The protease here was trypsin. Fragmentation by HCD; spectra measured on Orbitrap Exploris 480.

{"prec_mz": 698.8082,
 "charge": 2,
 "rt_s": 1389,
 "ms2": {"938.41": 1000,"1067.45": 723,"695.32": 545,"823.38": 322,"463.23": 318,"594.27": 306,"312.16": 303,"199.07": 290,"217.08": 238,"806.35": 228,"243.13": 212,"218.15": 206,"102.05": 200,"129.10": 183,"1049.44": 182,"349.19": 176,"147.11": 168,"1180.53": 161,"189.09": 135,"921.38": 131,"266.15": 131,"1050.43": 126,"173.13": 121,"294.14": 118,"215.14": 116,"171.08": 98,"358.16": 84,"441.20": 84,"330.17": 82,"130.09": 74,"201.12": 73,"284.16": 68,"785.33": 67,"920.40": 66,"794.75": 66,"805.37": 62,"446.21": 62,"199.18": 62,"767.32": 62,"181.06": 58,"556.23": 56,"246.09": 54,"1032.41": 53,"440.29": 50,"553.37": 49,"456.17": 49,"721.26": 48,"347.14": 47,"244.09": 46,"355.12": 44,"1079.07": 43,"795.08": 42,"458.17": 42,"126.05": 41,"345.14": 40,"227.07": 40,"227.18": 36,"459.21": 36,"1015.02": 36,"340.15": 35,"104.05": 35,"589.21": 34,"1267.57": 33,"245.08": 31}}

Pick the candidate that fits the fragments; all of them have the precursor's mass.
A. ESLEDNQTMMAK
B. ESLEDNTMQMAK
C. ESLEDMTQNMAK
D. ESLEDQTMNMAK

Candidate D. Matching the b and y ions to the spectrum gives 11 for A, 11 for B, 12 for C and 14 for D.

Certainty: firm, 99%
Peak identities: 102.05 (a1), 104.05 (imm M), 129.10 (y1-18), 130.09 (y1-17), 147.11 (y1), 189.09 (a2), 199.07 (b2-18), 201.12 (y2-17), 215.14 (LE-28 internal), 217.08 (b2), 218.15 (y2), 227.07 (ED-18 internal), 243.13 (LE internal), 244.09 (DQ internal), 245.08 (ED internal), 246.09 (MN internal), 312.16 (b3-18), 330.17 (b3), 340.15 (LED-18 internal), 345.14 (DQT internal), 347.14 (TMN internal), 349.19 (y3), 358.16 (LED internal), 441.20 (b4-18), 446.21 (y4-17), 459.21 (b4), 463.23 (y4), 556.23 (b5-18), 594.27 (y5), 695.32 (y6), 785.33 (b7-18), 805.37 (y7-18), 806.35 (y7-17), 823.38 (y7), 920.40 (y8-18), 921.38 (y8-17), 938.41 (y8), 1049.44 (y9-18), 1050.43 (y9-17), 1067.45 (y9), 1180.53 (y10), 1267.57 (y11)